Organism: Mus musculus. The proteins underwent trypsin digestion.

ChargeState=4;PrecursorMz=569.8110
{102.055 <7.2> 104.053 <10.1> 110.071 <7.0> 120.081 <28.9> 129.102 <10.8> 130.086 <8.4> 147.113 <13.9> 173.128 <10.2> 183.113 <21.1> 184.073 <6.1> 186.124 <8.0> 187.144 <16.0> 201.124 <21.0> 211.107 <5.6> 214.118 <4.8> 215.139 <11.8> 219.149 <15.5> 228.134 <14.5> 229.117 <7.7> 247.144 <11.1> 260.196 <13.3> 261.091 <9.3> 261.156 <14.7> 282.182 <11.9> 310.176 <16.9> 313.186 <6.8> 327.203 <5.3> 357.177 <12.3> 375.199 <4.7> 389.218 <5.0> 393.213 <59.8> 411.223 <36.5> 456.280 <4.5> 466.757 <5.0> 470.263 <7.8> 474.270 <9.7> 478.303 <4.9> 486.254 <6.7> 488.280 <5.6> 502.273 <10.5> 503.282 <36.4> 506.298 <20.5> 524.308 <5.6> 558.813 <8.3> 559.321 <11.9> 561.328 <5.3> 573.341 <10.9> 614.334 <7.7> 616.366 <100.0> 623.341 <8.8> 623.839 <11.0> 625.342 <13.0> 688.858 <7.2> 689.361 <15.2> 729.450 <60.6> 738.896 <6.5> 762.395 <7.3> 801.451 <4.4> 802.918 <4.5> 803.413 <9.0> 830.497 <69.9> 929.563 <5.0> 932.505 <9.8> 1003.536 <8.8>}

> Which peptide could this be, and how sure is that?
VFINVVEVMELAGLHHVQGGK (near certain, 99%)

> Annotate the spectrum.
immonium F at 120.08, a2 at 219.15, y3 at 261.16, y1 at 147.11, y6 at 625.34, b2 at 247.14, y12^2+ iso1 at 623.84, b5 at 573.34, y1-H2O at 129.10, y10^2+ at 502.27, immonium M at 104.05, y9 at 932.51, b4 at 474.27, y12^2+ at 623.34, y10 at 1003.54, y1-NH3 at 130.09, y11^2+ at 558.81, y2-H2O at 186.12, y12-H2O^2+ at 614.33, y7 at 762.40, y13^2+ at 688.86, immonium E at 102.06, immonium H at 110.07, int NVV at 313.19, y5 at 488.28, int INV at 327.20, y4 at 389.22, y9^2+ at 466.76, y15^2+ at 802.92, b7 at 801.45

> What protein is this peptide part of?
Phospholipase B1, membrane-associated (Plb1, Q3TTY0), residues 1250 to 1270.